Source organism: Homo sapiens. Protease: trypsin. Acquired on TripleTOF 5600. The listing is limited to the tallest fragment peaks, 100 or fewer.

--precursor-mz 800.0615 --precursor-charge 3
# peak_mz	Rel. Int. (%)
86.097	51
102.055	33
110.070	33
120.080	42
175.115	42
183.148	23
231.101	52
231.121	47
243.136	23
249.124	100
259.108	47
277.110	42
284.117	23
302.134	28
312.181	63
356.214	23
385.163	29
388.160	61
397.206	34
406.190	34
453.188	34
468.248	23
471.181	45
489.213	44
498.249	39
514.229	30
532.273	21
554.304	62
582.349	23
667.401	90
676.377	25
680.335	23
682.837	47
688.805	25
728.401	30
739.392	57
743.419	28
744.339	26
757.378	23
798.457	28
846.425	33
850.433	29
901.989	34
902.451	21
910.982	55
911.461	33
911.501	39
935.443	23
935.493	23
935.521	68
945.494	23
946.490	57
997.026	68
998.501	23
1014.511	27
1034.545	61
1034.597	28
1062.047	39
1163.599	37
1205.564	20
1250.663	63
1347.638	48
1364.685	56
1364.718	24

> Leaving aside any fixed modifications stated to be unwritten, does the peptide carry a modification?
No modification to report.

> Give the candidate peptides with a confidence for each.
EFETAETLLNSEVHMLLEHR
Confidence: confident, 99%

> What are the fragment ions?
86.097: imm. L/I; 102.055: a1; 110.070: imm. H; 120.080: imm. F; 243.136: int(LE); 249.124: a2; 259.108: b2-H2O; 302.134: int(ETA); 312.181: y2; 468.248: y7(2+); 554.304: y4; 667.401: y5; 682.837: y11(2+); 739.392: y12(2+); 902.451: y15-NH3(2+); 910.982: y15(2+); 935.493: y7; 946.490: y16(2+); 997.026: y17(2+); 1034.545: y8; 1163.599: y9; 1347.638: y11-NH3; 1364.685: y11

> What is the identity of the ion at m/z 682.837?
The peak at m/z 682.837 comes from y11(2+), that is, the last 11 residues (NSEVHMLLEHR), charge 2+.

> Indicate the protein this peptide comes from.
DNA-directed RNA polymerase II subunit RPB4 (POLR2D, O15514), residues 25 to 44.

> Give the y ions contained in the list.
y2, y4, y5, y7, y8, y9, y11, y12, y15, y16 and y17.

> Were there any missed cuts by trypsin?
Count: 0.